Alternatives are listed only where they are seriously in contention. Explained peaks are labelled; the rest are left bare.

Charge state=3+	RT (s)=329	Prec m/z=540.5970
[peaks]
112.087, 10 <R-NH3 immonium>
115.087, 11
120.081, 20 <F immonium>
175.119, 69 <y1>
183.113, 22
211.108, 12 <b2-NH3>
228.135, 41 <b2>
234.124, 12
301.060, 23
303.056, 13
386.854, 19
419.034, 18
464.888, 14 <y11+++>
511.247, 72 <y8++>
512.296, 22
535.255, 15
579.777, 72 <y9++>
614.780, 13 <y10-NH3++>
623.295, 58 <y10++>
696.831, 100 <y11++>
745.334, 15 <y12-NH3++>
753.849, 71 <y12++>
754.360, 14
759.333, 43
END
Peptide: LNFSHGTHEEHRR (99%)
Matched intensity: 73%

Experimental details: This one is from Myxococcus xanthus DK 1622. Sample details: strain: DK1622 derivative. Proteins were subjected to digestion with trypsin. Analysis was carried out on Q Exactive.